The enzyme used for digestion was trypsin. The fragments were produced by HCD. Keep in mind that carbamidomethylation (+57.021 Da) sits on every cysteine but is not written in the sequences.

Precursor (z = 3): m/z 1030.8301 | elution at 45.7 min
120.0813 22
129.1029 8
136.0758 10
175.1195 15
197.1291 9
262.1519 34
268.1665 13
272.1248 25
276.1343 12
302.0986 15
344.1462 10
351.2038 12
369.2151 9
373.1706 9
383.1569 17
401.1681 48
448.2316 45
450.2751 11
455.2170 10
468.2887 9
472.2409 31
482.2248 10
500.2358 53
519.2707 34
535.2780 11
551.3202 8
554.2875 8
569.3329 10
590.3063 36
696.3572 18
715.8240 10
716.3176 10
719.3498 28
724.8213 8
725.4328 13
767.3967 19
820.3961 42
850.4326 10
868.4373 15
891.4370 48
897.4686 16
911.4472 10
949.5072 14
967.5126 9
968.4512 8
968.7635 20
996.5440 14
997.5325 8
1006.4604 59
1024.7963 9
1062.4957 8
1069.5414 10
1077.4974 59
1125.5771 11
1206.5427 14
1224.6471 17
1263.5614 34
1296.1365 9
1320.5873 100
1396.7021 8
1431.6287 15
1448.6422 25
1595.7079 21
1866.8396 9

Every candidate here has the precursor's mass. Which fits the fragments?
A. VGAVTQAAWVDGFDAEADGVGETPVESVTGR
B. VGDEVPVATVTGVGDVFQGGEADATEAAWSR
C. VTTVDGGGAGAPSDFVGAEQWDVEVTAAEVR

Answer: B

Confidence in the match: 0.99
Assignments: 1320.5873 (y13), 1006.4604 (y9), 1077.4974 (y10), 500.2358 (b5), 401.1681 (b4), 891.4370 (y8), 448.2316 (y3), 820.3961 (y7), 590.3063 (y5), 1263.5614 (y12), 519.2707 (y4), 262.1519 (y2), 472.2409 (a5), 719.3498 (y6), 1448.6422 (y14), 272.1248 (b3), 120.0813 (F immonium), 1595.7079 (y15), 767.3967 (b8), 696.3572 (b7), 1224.6471 (b13), 383.1569 (b4-H2O), 302.0986 (int(GDE)), 868.4373 (b9), 175.1195 (y1), 1431.6287 (y14-NH3), 1206.5427 (y11), 949.5072 (b10-H2O), 268.1665 (int(PVA)), 276.1343 (int(FQ)), 1125.5771 (b12), 716.3176 (y14-NH3++), 482.2248 (b5-H2O), 850.4326 (b9-H2O), 715.8240 (y14-H2O++), 344.1462 (int(DEV)), 569.3329 (int(PVATVT)), 1866.8396 (y18), 369.2151 (int(PVAT)), 373.1706 (a4), 967.5126 (b10), 1296.1365 (y26++), 197.1291 (int(VP)), 1396.7021 (b15), 1062.4957 (y21++), 724.8213 (y14++), 129.1029 (a2)